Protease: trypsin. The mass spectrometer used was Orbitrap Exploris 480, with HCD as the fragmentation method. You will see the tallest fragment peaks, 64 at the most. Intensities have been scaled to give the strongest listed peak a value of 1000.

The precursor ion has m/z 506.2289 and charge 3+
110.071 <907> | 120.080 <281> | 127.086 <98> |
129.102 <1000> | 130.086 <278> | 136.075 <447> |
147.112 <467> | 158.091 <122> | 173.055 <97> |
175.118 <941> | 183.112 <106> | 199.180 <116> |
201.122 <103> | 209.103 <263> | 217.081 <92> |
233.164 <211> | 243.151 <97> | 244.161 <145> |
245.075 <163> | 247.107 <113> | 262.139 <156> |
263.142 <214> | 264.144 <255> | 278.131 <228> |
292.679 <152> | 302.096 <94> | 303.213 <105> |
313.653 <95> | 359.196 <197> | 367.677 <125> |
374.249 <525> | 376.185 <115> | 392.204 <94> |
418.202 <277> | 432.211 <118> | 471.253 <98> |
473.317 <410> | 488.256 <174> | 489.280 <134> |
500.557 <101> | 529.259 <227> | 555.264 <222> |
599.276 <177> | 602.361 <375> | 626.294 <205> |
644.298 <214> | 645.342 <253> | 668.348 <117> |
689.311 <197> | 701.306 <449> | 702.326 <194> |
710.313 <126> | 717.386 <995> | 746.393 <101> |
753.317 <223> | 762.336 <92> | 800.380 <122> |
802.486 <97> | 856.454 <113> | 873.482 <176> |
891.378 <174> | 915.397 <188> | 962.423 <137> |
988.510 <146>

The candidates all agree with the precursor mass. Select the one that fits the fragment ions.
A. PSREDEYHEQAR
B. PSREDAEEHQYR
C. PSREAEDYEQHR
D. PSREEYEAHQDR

D fits best. b and y ions matched to peaks: 2 for A, 2 for B, 2 for C and 11 for D.

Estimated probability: 99%
Annotated peaks:
110.071: imm(H)
136.075: imm(Y)
158.091: y1-NH3
175.118: y1
278.131: y4++
313.653: y5++
418.202: y3
500.557: precursor-NH3+++
555.264: y4
599.276: b5
626.294: y5
701.306: y11-H2O++
710.313: y11++
762.336: b6
891.378: b7
962.423: b8